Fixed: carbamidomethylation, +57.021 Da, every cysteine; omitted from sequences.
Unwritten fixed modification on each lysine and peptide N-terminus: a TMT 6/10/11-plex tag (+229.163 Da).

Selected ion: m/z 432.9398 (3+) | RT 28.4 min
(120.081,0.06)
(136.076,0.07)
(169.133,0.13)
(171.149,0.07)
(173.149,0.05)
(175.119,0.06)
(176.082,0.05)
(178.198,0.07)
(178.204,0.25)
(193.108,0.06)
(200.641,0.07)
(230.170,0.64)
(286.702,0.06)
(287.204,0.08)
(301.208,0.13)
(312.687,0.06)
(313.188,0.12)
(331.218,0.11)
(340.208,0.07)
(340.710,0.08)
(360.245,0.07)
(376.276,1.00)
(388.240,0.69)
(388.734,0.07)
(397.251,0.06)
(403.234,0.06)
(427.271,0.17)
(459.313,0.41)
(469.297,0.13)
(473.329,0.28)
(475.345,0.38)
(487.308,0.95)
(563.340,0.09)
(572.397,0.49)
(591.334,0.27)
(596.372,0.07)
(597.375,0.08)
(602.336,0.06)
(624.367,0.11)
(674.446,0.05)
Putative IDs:
#1 ASVHTPVK	99%
PTMs: only the fixed ones; Chemical formula: C53[13C]8H103N13[15N]2O15; Theoretical neutral mass: 1295.7967 Da; Mass error: +0.7 ppm; Matched intensity: 67%; Backbone bonds with an ion: 7 of 7; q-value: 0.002; Protein: Arf-GAP with coiled-coil, ANK repeat and PH domain-containing protein 2 (Acap2, Q6ZQK5); Position in protein: 544-551; Taxon: Mus musculus; Precursor neutral mass: 1295.798 Da
Peak labels:
cleaved tag 230.170
y3^2+ 286.702
b1 301.208
b4^2+ 312.687
a2 360.245
y1 376.276
b2 388.240
a3 459.313
b3-H2O 469.297
y2 475.345
b3 487.308
y3 572.397
a4 596.372
b4 624.367

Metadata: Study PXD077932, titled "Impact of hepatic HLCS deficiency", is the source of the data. The sample was taken from Mus musculus. Digestion protease: trypsin. Spectra were recorded on Orbitrap Fusion Lumos using HCD fragmentation.